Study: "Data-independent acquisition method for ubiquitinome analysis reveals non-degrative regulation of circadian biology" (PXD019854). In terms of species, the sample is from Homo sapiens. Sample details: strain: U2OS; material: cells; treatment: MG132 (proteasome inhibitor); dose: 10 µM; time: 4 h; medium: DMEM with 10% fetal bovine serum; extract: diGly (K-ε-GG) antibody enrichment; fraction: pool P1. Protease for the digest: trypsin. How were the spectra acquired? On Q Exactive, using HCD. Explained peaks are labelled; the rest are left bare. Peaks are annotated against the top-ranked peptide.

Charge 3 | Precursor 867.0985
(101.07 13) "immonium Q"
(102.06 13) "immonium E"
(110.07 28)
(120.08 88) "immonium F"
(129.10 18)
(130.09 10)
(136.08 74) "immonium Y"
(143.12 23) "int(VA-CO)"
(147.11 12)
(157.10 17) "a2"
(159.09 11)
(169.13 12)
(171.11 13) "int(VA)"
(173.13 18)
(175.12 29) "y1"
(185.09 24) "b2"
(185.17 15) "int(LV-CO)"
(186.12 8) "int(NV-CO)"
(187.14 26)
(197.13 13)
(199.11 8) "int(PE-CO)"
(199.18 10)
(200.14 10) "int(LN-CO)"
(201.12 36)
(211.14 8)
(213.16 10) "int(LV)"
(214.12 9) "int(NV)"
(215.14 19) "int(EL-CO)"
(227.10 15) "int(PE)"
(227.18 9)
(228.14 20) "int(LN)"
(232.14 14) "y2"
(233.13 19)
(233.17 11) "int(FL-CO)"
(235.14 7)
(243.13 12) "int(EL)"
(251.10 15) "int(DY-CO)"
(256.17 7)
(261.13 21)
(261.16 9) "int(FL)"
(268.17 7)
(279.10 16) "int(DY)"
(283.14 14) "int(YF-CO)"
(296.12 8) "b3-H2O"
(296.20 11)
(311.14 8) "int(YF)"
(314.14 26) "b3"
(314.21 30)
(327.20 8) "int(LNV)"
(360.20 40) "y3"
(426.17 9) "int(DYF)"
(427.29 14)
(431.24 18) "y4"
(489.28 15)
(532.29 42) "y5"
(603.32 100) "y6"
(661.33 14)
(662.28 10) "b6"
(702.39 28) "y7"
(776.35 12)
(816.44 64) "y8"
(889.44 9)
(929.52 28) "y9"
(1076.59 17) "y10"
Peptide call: SPEYNAK(gg)ELVDYFLNVATAQGR
Posterior probability: 0.99
Chemical formula: C115H175N31O38
Backbone bonds with an ion: 13 of 21
Protein: Lysosomal alpha-mannosidase (MAN2B1, O00754)
Location: 284-305
Protein's organism: Homo sapiens
Precursor neutral mass: 2598.274 Da
Order taken from the database: S1-P2, Y4-A6, K7-Y12